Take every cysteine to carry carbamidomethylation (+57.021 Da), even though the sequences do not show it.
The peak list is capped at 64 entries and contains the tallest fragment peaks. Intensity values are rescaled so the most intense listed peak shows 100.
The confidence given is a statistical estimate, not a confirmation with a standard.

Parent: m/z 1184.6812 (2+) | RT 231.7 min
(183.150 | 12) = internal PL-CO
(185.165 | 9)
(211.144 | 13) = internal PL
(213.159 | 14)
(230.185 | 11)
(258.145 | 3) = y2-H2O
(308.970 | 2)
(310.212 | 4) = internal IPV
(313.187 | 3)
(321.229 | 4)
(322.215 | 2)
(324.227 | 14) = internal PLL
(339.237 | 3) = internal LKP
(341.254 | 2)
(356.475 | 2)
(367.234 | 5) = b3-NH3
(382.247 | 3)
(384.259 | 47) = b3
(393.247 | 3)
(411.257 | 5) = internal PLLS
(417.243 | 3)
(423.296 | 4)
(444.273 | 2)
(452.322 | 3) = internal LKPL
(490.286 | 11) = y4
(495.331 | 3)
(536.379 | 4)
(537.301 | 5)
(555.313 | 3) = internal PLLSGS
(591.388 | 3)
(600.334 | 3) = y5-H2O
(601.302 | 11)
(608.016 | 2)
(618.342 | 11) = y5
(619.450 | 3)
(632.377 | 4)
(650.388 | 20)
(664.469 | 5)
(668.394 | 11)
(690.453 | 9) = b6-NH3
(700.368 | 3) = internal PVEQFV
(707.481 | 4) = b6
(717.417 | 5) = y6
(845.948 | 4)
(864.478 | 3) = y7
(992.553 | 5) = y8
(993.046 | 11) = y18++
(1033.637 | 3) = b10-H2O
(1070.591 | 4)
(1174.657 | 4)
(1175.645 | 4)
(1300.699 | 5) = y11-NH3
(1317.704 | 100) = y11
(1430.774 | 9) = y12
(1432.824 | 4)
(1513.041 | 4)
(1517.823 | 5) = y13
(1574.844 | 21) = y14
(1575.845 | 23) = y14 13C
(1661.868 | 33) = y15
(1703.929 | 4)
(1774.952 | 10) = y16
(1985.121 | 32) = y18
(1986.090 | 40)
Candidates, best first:
1. (carb)-VLKPLLSGSIPVEQFVQTLEK [0.85]
2. VLK(carb)PLLSGSIPVEQFVQTLEK [0.10]
Same sequence; the site is what is uncertain.
Mods: carbamylation on the N-terminus | Cleavages seen: 12 of 20 | Protein: Integrator complex subunit 9 (INTS9, Q9NV88) | Position in protein: 580-600

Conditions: The material is from Homo sapiens. For digestion, trypsin was used. Which fragmentation method? HCD.